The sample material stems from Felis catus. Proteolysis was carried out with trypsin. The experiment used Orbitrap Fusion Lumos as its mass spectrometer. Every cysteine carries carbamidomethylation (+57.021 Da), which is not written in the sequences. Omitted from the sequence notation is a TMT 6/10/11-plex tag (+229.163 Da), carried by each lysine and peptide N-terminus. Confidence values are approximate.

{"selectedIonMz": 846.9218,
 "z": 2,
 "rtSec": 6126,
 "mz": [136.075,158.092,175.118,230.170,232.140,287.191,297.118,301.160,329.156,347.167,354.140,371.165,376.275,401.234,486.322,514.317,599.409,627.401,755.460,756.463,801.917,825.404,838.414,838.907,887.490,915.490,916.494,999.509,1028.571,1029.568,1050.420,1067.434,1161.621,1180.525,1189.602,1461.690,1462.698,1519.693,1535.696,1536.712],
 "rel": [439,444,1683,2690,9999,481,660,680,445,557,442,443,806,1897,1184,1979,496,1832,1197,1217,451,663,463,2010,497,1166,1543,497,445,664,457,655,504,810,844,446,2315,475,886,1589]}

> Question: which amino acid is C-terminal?
Arginine (R).

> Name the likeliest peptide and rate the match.
GNLLQCICTGN[+0.9840]GR - 0.99

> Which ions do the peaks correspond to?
[(232.140, "y2"), (230.170, "tag ion"), (514.317, "b3"), (401.234, "b2"), (627.401, "b4"), (175.118, "y1"), (755.460, "b5"), (486.322, "a3"), (915.490, "b6"), (347.167, "y3"), (887.490, "a6"), (599.409, "a4"), (287.191, "b1"), (838.414, "precursor-NH3++"), (1461.690, "b11"), (329.156, "y3-H2O"), (1028.571, "b7"), (158.092, "y1-NH3")]